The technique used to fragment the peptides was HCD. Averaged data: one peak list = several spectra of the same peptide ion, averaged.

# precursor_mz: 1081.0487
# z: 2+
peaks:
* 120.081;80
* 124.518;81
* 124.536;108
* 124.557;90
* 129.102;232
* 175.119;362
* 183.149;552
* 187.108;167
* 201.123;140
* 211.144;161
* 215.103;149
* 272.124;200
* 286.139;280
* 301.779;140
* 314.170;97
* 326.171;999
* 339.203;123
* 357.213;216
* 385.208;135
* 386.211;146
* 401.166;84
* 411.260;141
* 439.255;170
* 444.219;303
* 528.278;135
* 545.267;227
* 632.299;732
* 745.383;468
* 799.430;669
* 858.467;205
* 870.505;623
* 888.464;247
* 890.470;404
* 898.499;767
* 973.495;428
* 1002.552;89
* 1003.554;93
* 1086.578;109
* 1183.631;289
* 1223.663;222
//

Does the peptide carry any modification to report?
Yes. To report: phosphorylation on T6.

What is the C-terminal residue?
That is arginine (R).

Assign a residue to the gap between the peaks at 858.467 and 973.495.
The match is aspartate (D): gap 115.028, residue mass 115.027.

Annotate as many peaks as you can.
y1 = 175.119; y4 = 444.219; y5 = 545.267; y6 = 632.299; y7 = 745.383; y8 = 858.467; y9 = 973.495; y10 = 1086.578; y11 = 1183.631; b4 = 528.278; internal-PID = 326.171; internal-PIDI = 439.255

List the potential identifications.
RIEELT(ph)GVPIDIISTGPDR 98%